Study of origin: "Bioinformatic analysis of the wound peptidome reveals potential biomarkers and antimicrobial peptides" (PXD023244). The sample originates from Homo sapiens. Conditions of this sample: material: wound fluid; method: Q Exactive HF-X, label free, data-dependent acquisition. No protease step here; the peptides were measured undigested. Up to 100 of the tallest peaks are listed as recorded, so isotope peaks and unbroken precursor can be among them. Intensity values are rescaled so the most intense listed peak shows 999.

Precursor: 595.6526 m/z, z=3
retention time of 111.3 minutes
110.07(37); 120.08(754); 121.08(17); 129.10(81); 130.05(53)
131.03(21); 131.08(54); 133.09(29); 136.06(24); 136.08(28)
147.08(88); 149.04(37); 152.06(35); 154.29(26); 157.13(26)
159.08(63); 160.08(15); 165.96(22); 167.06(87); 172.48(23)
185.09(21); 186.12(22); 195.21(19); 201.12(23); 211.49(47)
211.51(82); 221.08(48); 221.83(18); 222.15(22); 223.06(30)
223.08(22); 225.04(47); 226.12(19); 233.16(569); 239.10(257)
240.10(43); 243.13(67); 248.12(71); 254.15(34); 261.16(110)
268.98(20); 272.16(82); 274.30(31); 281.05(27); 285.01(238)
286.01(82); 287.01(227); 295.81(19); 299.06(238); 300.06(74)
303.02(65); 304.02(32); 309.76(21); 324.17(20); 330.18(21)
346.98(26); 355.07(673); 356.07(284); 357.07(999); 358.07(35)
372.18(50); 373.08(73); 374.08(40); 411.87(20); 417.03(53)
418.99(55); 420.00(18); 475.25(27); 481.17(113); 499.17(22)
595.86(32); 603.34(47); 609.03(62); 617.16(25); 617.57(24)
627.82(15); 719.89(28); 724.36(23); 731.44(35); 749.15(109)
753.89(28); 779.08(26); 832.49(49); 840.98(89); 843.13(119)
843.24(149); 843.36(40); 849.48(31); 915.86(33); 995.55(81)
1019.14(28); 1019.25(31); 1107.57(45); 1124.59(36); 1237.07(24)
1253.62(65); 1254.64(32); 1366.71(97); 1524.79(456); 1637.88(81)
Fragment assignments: 147.08 (y1+); 248.12 (y2+); 475.25 (y4+); 603.34 (y5+); 731.44 (y6+); 832.49 (y7+); 995.55 (y8+); 1124.59 (y9+); 1253.62 (y10+); 1366.71 (y11+); 1524.79 (y13+); 1637.88 (y14+); 261.16 (b2+); 130.05 (y1-NH3+); 1107.57 (y9-NH3+); 753.89 (y13-H2O++); 330.18 (b3-H2O+); 233.16 (a2+); 254.15 (internal LSA-H2O); 272.16 (internal LSA); 372.18 (internal LEE); 120.08 (imm. F); 136.08 (imm. Y); 121.08 (imm. F M+1); 1254.64 (y10+ M+1)
Hits:
- FLSALEEYTKKLNTQ 0.99
Matched intensity: 34%; Protein: Apolipoprotein A-I (APOA1, P02647); Position in protein: 253-267; Observed mass: 1783.936 Da; Order not fixed by the main ion series: S3-A4, L12-N13